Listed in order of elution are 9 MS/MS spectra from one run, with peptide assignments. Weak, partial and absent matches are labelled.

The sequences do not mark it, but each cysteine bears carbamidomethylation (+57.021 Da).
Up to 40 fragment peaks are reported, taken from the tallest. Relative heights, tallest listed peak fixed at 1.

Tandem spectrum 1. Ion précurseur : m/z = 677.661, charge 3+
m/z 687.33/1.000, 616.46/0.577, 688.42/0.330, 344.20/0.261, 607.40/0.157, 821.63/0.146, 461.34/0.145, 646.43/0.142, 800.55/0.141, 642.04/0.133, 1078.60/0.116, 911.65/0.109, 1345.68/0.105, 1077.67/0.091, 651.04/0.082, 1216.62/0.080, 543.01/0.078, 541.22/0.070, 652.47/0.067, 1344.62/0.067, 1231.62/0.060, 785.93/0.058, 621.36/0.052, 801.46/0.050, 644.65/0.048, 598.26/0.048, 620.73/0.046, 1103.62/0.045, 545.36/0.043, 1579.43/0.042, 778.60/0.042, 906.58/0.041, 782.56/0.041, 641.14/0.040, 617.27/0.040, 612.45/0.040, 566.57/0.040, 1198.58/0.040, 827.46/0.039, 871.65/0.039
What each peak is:
m/z 461.34: y4
m/z 687.33: y6 +PE
m/z 344.20: y6^2
m/z 800.55: y7 +I
m/z 543.01: y9^2 +QK[+27.9949]
m/z 651.04: y11^2 +SE
m/z 545.36: b5
m/z 1231.62: b11
m/z 616.46: b11^2
m/z 1344.62: b12 +I
m/z 785.93: b14^2 +PE
m/z 821.63: b15^2 +A
m/z 782.56: y7-H2O
m/z 642.04: y11-H2O^2
m/z 646.43: a6
m/z 607.40: y10^2 or b11-H2O^2
m/z 688.42: y6 isotope
Best hit: KATEDEGSEQK[+27.9949]IPEATNR, probability 0.85; else KATEDEGS[+27.9949]EQKIPEATNR, probability 0.05
Same sequence; the site is what is uncertain.

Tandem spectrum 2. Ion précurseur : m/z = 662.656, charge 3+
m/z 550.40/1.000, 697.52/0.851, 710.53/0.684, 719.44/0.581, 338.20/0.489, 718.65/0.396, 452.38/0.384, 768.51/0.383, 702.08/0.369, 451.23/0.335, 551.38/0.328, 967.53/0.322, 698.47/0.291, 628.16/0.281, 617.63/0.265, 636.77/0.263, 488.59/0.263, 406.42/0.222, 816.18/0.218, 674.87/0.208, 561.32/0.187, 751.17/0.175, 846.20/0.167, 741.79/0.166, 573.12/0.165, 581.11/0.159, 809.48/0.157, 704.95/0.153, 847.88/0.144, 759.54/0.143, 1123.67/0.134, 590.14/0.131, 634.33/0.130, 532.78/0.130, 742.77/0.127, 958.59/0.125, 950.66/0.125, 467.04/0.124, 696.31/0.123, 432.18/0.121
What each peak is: -
Best hit: unknown

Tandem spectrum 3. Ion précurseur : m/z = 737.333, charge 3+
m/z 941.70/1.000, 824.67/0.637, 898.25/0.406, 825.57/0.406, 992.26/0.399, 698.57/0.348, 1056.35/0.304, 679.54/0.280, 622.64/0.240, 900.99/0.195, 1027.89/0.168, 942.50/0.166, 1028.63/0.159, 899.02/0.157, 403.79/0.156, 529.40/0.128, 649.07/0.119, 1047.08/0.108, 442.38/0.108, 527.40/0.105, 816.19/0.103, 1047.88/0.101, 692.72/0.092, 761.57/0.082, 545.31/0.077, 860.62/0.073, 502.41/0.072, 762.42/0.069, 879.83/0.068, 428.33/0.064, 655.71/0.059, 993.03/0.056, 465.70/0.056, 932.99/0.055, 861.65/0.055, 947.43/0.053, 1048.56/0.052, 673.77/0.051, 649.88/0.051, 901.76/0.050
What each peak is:
m/z 403.79: y7^2
m/z 649.07: y11^2
m/z 824.67: y14^2 +YST
m/z 898.25: y15^2 +F
m/z 941.70: y16^2 +S
m/z 992.26: y17^2 +T
m/z 1027.89: y18^2 +A
m/z 1056.35: y19^2 +G
m/z 1047.08: y19-H2O^2
m/z 545.31: b6-H2O
Best hit: VGATSFYSTCQSN[+0.9840]GKWSNSK, probability 0.75; else VGATSFYSTCQSNGKWSN[+0.9840]SK, probability 0.10
Same sequence; the site is what is uncertain.

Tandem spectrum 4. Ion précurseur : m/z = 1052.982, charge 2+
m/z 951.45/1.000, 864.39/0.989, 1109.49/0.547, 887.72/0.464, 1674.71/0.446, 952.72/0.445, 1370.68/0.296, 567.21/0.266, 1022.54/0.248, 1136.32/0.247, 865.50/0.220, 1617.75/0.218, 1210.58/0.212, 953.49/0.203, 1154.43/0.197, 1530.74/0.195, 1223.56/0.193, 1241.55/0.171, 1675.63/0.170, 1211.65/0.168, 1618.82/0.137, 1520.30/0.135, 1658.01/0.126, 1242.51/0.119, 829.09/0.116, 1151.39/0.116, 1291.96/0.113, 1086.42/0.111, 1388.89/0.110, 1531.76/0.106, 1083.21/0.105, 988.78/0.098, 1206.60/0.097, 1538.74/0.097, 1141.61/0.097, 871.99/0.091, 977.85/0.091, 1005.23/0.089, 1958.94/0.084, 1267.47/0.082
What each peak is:
m/z 567.21: y4
m/z 864.39: y7 +PTV
m/z 951.45: y8 +S
m/z 1022.54: y9 +A
m/z 1109.49: y10 +S
m/z 1210.58: y11 +T
m/z 1370.68: y12 +C
m/z 1530.74: y13 +C
m/z 1617.75: y14 +S
m/z 1674.71: y15 +G
m/z 887.72: y16^2 +V
m/z 952.72: y17^2 +M
m/z 1083.21: b10
m/z 1154.43: b11 +A
m/z 1241.55: b12 +S
m/z 1538.74: b15 +PTV
m/z 1958.94: b18 +CFL
m/z 829.09: y15-H2O^2
m/z 1136.32: b11-H2O
m/z 1223.56: b12-H2O
m/z 865.50: y7 isotope
m/z 1211.65: y11 isotope
m/z 1242.51: b12 isotope
m/z 1531.76: y13 isotope
m/z 1618.82: y14 isotope
m/z 1675.63: y15 isotope
Best hit: LSMVGSCCTSASPTVCFLK, probability 0.99

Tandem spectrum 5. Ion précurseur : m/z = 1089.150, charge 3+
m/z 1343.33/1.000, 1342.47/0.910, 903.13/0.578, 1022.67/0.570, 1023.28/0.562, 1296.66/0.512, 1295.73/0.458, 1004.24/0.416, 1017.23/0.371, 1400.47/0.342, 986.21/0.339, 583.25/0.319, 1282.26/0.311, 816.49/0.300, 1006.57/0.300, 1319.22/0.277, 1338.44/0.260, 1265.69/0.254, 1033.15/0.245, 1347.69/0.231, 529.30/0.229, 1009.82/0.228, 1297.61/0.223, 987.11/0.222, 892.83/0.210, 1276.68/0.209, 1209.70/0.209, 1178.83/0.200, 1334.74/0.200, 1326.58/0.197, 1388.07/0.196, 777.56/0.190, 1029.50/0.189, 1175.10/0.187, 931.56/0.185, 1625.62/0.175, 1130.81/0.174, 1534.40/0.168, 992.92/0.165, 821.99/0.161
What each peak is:
m/z 583.25: y4
m/z 1006.57: y9
m/z 1265.69: y12 +GDS
m/z 986.21: y19^2
m/z 1175.10: y23^2
m/z 1004.24: y29^3
m/z 1295.73: b12
m/z 1029.50: b20^2
m/z 1130.81: b22^2 +DS
m/z 1342.47: b27^2
m/z 931.56: y8-H2O
m/z 1334.74: b13-H2O
m/z 1178.83: b24-H2O^2
m/z 777.56: y14^2 or y6-H2O
Best hit: [+27.9949]-VQSTELCAGHLAGGTDSCQGDSGGPLVCFEK, probability 0.30

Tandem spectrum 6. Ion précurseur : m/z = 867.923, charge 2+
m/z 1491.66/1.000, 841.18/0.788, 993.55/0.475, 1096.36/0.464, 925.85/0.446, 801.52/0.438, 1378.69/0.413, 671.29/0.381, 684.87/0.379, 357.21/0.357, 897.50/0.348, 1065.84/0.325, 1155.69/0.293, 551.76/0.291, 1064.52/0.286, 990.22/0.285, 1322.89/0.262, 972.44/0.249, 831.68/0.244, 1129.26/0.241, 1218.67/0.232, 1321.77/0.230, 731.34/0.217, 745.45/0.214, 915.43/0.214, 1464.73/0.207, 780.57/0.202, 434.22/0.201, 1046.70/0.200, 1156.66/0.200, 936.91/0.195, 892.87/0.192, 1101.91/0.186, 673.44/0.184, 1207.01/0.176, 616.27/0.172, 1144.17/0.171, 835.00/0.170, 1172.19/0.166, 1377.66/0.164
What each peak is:
m/z 357.21: y3 +LPK
m/z 745.45: y6 +QME
m/z 993.55: y8 +TF
m/z 1064.52: y9 +A
m/z 1321.77: y11 +QE
m/z 671.29: b6
m/z 990.22: b9 +ATF
m/z 1378.69: b12 +QME
m/z 1491.66: b13 +L
m/z 972.44: b9-H2O
Best hit: [+27.9949]-ANTVQEATFQMELPK, probability 0.80

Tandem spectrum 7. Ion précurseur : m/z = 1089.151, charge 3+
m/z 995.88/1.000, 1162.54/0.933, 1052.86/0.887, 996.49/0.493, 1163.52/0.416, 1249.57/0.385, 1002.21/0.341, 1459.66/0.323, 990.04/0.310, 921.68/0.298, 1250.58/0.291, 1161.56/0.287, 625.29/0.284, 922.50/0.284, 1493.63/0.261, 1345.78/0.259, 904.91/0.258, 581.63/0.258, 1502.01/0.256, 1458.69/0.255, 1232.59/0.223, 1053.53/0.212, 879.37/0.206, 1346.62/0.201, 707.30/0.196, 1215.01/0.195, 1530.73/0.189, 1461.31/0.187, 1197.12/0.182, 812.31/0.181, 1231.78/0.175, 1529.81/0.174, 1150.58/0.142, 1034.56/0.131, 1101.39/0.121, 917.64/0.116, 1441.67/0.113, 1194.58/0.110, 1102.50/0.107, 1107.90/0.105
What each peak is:
m/z 707.30: y6
m/z 879.37: y8 +GD
m/z 1162.54: y11 +PGE
m/z 1249.57: y12 +S
m/z 625.29: y12^2
m/z 1215.01: y22^2
m/z 1502.01: y27^2
m/z 1232.59: b10
m/z 1345.78: b11 +L
m/z 1458.69: b12 +L
m/z 1529.81: b13 +A
m/z 1052.86: b18^2
m/z 1441.67: b12-NH3
m/z 1101.39: b19^2 or b9
m/z 1163.52: y11 isotope
m/z 1250.58: y12 isotope
m/z 1346.62: b11 isotope
m/z 1530.73: b13 isotope
Best hit: VYPGEQYTYMLLATEEQSPGEGDGN[+0.9840]CVTR, probability 0.40

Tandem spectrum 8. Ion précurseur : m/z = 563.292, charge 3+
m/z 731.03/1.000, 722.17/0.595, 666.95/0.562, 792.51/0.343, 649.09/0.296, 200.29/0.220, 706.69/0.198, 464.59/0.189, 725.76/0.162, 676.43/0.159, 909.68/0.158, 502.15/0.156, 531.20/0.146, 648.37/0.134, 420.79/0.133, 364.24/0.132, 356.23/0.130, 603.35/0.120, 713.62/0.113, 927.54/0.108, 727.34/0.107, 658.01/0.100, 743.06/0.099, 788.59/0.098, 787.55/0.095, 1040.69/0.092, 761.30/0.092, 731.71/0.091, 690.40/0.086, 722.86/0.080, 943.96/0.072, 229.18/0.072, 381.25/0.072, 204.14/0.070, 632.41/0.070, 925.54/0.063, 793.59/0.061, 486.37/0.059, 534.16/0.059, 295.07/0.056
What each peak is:
m/z 204.14: y2 +GK
m/z 531.20: y5 +DPD
m/z 727.34: y7 +LT[-18.0106]
m/z 364.24: y7^2
m/z 420.79: y8^2 +I
m/z 927.54: y9 +S
m/z 464.59: y9^2
m/z 1040.69: y10 +L
m/z 666.95: y12^2 +EY
m/z 731.03: y13^2 +Q
m/z 787.55: y14^2 +I
m/z 356.23: b3 +NIQ
m/z 648.37: b5 +EY
m/z 761.30: b6 +L
m/z 381.25: b6^2
m/z 743.06: b13^2
m/z 658.01: y12-H2O^2
m/z 722.17: y13-H2O^2
m/z 676.43: b12-H2O^2
Best hit: NIQEYLSILT[-18.0106]DPDGK, probability 0.40; else NIQEYLS[-18.0106]ILTDPDGK, probability 0.30
Same sequence; the site is what is uncertain.

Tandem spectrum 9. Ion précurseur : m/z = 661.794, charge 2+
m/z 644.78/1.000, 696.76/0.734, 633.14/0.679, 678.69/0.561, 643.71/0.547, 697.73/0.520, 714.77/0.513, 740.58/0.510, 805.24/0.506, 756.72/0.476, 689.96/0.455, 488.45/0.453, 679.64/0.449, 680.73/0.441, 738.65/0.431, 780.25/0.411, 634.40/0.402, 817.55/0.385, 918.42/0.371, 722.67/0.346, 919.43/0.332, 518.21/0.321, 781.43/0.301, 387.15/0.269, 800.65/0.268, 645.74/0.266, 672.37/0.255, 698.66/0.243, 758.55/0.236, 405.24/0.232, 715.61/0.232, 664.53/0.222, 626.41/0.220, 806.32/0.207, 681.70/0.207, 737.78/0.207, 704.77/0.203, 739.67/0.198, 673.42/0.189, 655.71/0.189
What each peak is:
m/z 405.24: y4
m/z 518.21: y5 +L
m/z 633.14: y6 +D
m/z 780.25: y7 +F
m/z 805.24: b6
m/z 918.42: b7 +L
m/z 387.15: y4-H2O
m/z 806.32: b6 isotope
Best hit: ESYYFDLTDGL, probability 0.65

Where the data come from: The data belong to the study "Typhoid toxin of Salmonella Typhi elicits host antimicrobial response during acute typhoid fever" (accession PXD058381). The analysed material came from Homo sapiens. Plasma immunodepleted of 14 abundant proteins (MARS-14), acetone precipitated, S-Trap trypsin digestion; nanoLC (125 min gradient, C18) on Orbitrap Elite, label-free quantification with MaxQuant. Recorded for this sample: material: blood plasma, immunodepleted of 14 abundant proteins. The digestion used trypsin. For these measurements the instrument was LTQ Orbitrap Elite and fragmentation was done by CID. Low-resolution MS/MS; allow 0.5 m/z on fragment masses.